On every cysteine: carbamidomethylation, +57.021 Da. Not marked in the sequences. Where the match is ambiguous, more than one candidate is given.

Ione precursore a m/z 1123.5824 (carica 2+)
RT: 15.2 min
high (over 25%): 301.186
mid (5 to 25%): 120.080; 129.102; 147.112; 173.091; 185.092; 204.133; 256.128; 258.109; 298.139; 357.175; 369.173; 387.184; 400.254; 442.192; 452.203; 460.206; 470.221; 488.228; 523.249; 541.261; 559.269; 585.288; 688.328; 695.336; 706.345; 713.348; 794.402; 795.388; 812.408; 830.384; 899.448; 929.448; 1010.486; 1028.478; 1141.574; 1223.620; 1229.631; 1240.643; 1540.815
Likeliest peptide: ADVTTAFPTLGTDQVSELVPGK (confidence 90%)
Modified residues: none; Molecular formula: C99H160N24O35; Bond coverage: 9 of 21; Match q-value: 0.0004; Stretches of unproven order: A1-T4, P8-L10, G11-L18
Fragment ions: 301.186 y(3)+, 1540.815 y(15)+, 470.221 b(5)-H2O+, 541.261 b(6)-H2O+, 204.133 y(2)+, 559.269 b(6)+, 585.288 int. PTLGTD, 369.173 b(4)-H2O+, 387.184 b(4)+, 400.254 y(4)+, 488.228 b(5)+, 147.112 y(1)+, 1229.631 y(12)+, 688.328 b(7)-H2O+, 129.102 y(1)-H2O+, 120.080 imm F, 173.091 int. TA

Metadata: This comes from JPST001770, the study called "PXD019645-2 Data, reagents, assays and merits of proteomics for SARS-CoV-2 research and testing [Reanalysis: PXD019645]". Digestion of the proteins employed trypsin. Instrument for these spectra: Orbitrap Fusion Lumos.